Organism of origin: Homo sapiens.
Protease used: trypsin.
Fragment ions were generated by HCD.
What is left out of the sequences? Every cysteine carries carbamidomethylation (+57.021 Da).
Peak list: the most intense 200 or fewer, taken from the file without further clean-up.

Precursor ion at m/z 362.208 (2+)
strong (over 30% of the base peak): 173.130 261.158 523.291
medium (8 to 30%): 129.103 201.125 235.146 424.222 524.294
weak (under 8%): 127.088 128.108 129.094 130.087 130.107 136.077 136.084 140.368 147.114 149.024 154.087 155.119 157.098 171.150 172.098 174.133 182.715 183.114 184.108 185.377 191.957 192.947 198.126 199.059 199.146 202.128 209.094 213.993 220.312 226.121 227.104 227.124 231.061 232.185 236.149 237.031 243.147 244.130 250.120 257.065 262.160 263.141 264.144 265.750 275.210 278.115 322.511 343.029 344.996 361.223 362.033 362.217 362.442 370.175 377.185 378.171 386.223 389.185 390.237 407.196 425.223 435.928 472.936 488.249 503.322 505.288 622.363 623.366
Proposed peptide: TVVYNK
P(correct): 99%
Could also be: n/a
Modifications: none
Matched intensity: 87%
Source protein: Sideroflexin-5 (SFXN5, Q8TD22)
Residues: 333-338
Stretches of unproven order: none
Fragment annotation:
y1-H2O	129.103
y1-NH3	130.087
y1-H2O isotope	130.107
immonium Y	136.077
y1	147.114
VV-CO internal	171.150
a2	173.130
a2 isotope	174.133
b2-H2O	183.114
VV internal	199.146
b2	201.125
b2 isotope	202.128
VY-CO internal	235.146
VY-CO internal isotope	236.149
y2-H2O	243.147
y2-NH3	244.130
YN-CO internal	250.120
y2	261.158
y2 isotope	262.160
VY internal	263.141
VY internal isotope	264.144
YN internal	278.115
VYN internal	377.185
y3-NH3	407.196
y3	424.222
y3 isotope	425.223
y4	523.291
y4 isotope	524.294
y5	622.363
y5 isotope	623.366